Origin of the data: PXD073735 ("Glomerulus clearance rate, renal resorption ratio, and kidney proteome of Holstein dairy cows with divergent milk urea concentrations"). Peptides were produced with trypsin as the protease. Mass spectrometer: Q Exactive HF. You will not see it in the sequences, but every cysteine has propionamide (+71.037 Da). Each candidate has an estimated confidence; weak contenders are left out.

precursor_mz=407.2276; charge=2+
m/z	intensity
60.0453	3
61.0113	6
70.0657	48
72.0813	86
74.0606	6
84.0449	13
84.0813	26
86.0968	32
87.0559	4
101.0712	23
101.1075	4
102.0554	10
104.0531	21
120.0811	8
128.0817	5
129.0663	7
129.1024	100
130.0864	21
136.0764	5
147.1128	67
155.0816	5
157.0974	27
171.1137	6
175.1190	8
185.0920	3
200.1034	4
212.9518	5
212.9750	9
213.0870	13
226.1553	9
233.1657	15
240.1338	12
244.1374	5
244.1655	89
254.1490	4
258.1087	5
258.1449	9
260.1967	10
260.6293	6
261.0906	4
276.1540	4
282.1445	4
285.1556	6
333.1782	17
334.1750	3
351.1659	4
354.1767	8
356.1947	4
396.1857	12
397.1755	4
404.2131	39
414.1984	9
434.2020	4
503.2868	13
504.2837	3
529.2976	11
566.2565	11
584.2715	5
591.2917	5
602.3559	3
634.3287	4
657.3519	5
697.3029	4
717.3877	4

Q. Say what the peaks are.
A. y(1) +K (147.1128), y(2) +P (244.1655), y(5) +AVD (529.2976), y(6) +Q (657.3519), b(2) +GV (157.0974), b(3) +Q (285.1556), b(4) +A (356.1947), y(1)-NH3 (130.0864), y(2)-H2O (226.1553), a(2) (129.1024), AV internal (171.1137), DP-CO internal (185.0920), QA internal (200.1034), DP internal (213.0870), QAVD internal (414.1984), Imm-P (70.0657), Imm-V (72.0813), Imm-Q-NH3 (84.0449), Imm-K-NH3 (84.0813), Imm-Q (101.0712), Imm-K (101.1075)

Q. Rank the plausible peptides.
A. GVQAVDPK
Confidence: good, 90%

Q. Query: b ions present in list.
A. b2, b3 and b4.

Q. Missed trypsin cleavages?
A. It has none.

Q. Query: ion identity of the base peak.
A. The signal at m/z 129.1024 is annotated a(2): the first 2 residues (GV), charge 1+, minus CO.